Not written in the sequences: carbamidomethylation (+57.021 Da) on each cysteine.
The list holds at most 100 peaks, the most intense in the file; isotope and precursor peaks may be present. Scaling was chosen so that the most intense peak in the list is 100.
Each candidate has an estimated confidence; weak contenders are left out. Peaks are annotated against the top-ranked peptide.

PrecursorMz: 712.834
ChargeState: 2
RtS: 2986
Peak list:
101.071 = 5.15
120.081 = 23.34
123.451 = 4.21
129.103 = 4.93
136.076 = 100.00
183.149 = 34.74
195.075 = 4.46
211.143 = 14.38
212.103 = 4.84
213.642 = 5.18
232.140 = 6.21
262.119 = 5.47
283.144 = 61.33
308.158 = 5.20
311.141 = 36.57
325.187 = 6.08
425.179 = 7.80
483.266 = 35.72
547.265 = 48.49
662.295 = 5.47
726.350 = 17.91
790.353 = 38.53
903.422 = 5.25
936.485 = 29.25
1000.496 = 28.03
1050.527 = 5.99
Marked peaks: 101.071 = Imm-Q, 120.081 = Imm-F, 136.076 = Imm-Y, 183.149 = int PI-28, 211.143 = int PI, 212.103 = int NP, 262.119 = int FN, 283.144 = a_2, 311.141 = b_2, 325.187 = int NPI, 425.179 = b_3, 483.266 = y_4-64, 547.265 = y_4, 662.295 = y_5, 726.350 = y_7-64, 790.353 = y_7, 903.422 = y_8, 1000.496 = y_9
Candidate peptides:
- YFNPIGADPQM[Oxidation]R - near certain
Modifications: oxidation on M11; Chemical formula: C63H93N17O19S; Backbone bonds with an ion: 6 of 11; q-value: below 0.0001

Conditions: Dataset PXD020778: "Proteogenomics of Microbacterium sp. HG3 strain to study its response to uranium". Sample organism: Microbacterium sp. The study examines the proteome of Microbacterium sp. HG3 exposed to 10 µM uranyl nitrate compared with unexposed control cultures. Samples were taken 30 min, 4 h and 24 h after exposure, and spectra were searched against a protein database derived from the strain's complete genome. Sample conditions: strain: HG3. Protease: trypsin. Instrument | Q Exactive HF.